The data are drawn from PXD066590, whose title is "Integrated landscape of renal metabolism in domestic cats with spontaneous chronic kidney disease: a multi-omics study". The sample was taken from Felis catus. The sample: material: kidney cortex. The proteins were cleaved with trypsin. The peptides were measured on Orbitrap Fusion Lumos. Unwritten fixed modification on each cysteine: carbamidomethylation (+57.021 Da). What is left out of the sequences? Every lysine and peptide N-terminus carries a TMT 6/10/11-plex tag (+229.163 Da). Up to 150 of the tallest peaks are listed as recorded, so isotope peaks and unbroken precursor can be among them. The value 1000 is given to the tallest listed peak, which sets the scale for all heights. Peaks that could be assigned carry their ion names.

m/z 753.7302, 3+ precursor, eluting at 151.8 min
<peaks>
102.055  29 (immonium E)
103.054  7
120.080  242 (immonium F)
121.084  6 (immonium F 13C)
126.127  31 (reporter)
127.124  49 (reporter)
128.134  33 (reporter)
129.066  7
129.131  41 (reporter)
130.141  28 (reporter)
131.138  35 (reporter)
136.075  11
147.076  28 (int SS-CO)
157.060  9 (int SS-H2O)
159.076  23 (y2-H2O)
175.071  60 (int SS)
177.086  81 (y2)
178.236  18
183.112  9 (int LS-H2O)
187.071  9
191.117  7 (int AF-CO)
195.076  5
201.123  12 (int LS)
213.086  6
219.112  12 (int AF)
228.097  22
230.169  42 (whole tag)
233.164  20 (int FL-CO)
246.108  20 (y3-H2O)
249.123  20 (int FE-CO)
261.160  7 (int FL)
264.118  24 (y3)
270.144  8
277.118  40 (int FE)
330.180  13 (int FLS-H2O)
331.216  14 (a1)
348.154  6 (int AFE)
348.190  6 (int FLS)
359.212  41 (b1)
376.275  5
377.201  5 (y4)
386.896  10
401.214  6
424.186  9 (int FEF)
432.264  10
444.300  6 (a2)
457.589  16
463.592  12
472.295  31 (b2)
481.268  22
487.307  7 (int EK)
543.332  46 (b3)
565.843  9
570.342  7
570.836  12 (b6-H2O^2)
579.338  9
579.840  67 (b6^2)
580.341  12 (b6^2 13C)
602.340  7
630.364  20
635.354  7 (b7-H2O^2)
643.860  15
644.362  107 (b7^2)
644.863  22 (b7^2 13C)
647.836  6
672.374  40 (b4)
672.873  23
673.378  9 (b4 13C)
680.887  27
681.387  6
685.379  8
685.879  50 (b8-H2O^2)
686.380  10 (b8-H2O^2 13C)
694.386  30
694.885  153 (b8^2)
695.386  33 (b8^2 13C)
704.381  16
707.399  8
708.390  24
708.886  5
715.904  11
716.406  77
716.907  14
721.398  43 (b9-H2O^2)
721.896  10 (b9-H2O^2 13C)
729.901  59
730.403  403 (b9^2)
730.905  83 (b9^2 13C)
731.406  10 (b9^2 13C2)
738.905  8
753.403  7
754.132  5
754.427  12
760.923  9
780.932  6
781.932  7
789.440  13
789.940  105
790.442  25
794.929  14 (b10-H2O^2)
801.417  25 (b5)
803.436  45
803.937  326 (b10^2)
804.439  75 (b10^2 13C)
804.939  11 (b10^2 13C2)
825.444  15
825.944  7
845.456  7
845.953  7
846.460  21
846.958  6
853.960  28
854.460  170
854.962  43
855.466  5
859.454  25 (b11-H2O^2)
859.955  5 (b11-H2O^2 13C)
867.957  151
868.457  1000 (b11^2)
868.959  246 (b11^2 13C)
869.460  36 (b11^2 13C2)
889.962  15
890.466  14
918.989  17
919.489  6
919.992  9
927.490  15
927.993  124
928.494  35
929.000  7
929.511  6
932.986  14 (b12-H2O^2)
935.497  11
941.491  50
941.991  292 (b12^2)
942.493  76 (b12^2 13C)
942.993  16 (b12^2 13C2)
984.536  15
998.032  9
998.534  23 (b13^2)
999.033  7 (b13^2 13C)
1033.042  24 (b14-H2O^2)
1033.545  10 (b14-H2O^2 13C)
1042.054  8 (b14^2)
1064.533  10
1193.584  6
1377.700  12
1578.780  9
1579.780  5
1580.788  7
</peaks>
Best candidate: ELAEEKETAFEFLSSA
Confidence: 0.99
Mods: only the fixed ones; Precursor mass error: -1.6 ppm; Share of listed intensity explained: 73%; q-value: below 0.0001; From protein: Malate dehydrogenase, cytoplasmic (MDH1, Q7YRU4); Position in protein: 319-334; Protein's organism: Felis catus